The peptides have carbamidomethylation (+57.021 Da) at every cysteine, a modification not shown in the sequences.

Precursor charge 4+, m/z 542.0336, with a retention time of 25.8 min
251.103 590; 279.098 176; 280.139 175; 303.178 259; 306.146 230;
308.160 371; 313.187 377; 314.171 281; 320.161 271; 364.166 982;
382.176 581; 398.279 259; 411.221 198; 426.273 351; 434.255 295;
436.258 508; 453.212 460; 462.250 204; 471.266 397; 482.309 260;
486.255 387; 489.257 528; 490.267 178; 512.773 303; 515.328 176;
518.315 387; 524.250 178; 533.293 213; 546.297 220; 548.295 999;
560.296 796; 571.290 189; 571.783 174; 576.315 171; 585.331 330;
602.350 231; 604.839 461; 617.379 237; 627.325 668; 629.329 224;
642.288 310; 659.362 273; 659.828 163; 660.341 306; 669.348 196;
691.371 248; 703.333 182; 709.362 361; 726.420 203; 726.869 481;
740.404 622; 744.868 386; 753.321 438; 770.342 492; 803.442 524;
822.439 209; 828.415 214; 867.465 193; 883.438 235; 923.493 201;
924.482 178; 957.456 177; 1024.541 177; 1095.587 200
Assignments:
546.297  y4
709.362  y5
822.439  y6
923.493  y7
462.250  y7^2+
1024.541  y8
512.773  y8^2+
1095.587  y9
548.295  y9^2+
604.839  y10^2+
669.348  y11^2+
726.869  y12^2+
486.255  b4
585.331  b5
828.415  b7
957.456  b8
571.290  b10^2+
660.341  y11-18^2+
314.171  internal-EIA
Best candidate: KLEDVQDEIATTLYKQDR
How sure: confident
Also possible: none in contention
Chemical formula: C93H153N25O34
Theoretical neutral mass: 2164.1012 Da
Mass error: +1.9 ppm
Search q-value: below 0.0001
Protein match: Periplasmic chaperone PpiD (MXAN_2644, Q1D910)
Residues: 353-370
Organism: Myxococcus xanthus
Residues whose order the peaks leave open: K1-D4, K15-R18

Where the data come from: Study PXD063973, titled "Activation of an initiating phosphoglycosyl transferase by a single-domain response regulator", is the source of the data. The material is from Myxococcus xanthus DK 1622. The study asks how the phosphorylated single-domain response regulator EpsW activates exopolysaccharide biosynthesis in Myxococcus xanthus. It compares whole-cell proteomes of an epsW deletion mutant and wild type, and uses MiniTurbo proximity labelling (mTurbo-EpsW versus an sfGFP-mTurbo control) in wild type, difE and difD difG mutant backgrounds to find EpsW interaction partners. Recorded for this sample: strain: DK1622 background; material: cells. Protease for the digest: trypsin. The fragmentation method was HCD, and the measurements were made on Orbitrap Exploris 480.